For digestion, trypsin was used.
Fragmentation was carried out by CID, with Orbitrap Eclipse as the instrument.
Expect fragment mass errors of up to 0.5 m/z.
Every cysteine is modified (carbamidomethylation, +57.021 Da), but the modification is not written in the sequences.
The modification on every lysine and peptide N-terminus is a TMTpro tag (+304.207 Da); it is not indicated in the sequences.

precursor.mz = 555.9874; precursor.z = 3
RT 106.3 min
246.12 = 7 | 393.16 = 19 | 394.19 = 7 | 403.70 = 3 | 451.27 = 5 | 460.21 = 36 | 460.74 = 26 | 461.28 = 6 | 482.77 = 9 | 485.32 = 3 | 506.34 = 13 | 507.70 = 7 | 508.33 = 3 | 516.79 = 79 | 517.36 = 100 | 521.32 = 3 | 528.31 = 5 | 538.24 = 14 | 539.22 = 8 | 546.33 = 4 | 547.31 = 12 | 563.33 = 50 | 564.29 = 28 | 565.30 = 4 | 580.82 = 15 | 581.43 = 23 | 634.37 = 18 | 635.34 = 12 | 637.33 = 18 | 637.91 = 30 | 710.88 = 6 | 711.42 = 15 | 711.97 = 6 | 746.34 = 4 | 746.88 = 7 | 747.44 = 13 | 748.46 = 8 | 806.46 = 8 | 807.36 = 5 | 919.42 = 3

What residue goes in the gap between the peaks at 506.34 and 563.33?
Taking the difference yields 56.99, in agreement with glycine (G), residue mass 57.02.

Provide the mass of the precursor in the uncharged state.
The m/z less the proton mass (1.00728), all multiplied by 3, is 1664.940 Da.

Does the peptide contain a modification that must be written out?
No modification to report.

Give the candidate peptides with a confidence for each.
TAAEEILAGLFAR
Certainty: 99%

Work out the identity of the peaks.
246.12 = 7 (y2) | 393.16 = 19 (y3) | 394.19 = 7 (?) | 403.70 = 3 (?) | 451.27 = 5 (b6-H2O 2+) | 460.21 = 36 (b6 2+) | 460.74 = 26 (?) | 461.28 = 6 (?) | 482.77 = 9 (?) | 485.32 = 3 (?) | 506.34 = 13 (y4) | 507.70 = 7 (?) | 508.33 = 3 (?) | 516.79 = 79 (b7 2+) | 517.36 = 100 (?) | 521.32 = 3 (?) | 528.31 = 5 (?) | 538.24 = 14 (?) | 539.22 = 8 (?) | 546.33 = 4 (y5-NH3) | 547.31 = 12 (?) | 563.33 = 50 (y5) | 564.29 = 28 (?) | 565.30 = 4 (?) | 580.82 = 15 (b9 2+) | 581.43 = 23 (?) | 634.37 = 18 (y6) | 635.34 = 12 (?) | 637.33 = 18 (b10 2+) | 637.91 = 30 (?) | 710.88 = 6 (b11 2+) | 711.42 = 15 (?) | 711.97 = 6 (?) | 746.34 = 4 (b12 2+) | 746.88 = 7 (?) | 747.44 = 13 (y7) | 748.46 = 8 (y7 M+1) | 806.46 = 8 (b5) | 807.36 = 5 (b5 M+1) | 919.42 = 3 (b6)

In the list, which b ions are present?
b5, b6, b7, b9, b10, b11 and b12.